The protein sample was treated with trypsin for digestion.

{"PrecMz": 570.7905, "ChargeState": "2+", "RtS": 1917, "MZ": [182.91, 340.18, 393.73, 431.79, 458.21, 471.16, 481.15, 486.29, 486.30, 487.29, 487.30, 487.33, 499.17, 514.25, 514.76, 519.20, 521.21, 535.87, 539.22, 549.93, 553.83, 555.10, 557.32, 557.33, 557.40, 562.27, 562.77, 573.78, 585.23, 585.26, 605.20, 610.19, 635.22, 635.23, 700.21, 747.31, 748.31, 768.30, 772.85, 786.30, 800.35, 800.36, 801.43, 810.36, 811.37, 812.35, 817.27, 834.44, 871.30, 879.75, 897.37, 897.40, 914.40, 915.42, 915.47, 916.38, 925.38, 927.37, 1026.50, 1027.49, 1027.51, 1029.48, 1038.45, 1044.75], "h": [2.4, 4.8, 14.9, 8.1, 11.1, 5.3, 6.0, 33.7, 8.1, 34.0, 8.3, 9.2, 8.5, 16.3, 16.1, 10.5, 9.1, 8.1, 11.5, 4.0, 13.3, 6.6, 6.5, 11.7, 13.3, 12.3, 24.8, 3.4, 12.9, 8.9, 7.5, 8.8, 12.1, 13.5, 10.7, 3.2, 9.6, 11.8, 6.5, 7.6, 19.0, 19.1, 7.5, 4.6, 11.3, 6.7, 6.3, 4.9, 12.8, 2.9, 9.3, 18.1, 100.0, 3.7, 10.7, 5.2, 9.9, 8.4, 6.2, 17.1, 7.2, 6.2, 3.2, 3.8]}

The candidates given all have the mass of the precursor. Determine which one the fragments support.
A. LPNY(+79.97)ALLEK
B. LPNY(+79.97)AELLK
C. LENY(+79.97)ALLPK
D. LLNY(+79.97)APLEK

Option D: LLNY(+79.97)APLEK.

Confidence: near certain
Peak identities: 486.29: y4+, 514.25: y8++, 557.33: y5+, 562.27: prec-NH3++, 800.36: y6+, 897.37: y7-NH3+, 914.40: y7+, 1027.49: y8+